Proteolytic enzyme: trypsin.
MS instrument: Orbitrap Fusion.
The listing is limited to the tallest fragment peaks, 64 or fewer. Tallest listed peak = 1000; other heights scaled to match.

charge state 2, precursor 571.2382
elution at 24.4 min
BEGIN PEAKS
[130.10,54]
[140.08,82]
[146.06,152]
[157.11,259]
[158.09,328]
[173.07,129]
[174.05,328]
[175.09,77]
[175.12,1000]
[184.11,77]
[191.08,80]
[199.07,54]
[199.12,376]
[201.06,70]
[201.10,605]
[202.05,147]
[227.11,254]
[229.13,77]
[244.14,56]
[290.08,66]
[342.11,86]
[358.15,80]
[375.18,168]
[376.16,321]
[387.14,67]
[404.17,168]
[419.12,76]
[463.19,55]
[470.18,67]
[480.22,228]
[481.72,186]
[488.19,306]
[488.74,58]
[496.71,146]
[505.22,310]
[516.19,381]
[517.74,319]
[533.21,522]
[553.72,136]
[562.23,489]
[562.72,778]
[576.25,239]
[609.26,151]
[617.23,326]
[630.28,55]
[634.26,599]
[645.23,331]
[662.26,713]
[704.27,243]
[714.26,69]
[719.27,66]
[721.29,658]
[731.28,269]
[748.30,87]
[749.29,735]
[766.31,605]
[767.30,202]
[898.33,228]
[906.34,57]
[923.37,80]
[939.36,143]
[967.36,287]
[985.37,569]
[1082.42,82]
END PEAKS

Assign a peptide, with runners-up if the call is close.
{"RSC[Carbamidomethyl]EESW[Dioxidation]R": 0.90}

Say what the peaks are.
- 175.12: y1
- 562.72: prec-NH3++
- 749.29: b6
- 662.26: b5
- 721.29: a6
- 634.26: a5
- 985.37: y7
- 533.21: b4
- 562.23: prec-H2O++
- 516.19: b4-NH3
- 645.23: b5-NH3
- 158.09: y1-NH3
- 376.16: y2-NH3
- 505.22: a4
- 967.36: b7
- 731.28: b6-H2O
- 157.11: y1-H2O
- 227.11: b2-NH3
- 480.22: y3
- 898.33: y6
- 404.17: b3
- 375.18: y2-H2O
- 609.26: y4
- 939.36: a7
- 419.12: C[Carbamidomethyl]EE internal
- 387.14: b3-NH3
- 290.08: C[Carbamidomethyl]E internal
- 244.14: b2
- 463.19: y3-NH3

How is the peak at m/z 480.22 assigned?
That's y3 at m/z 480.22, in other words the last 3 residues (SWR), charge 1+.

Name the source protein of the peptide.
Kinesin-like protein KIF1C (KIF1C, O43896), residues 683 to 690.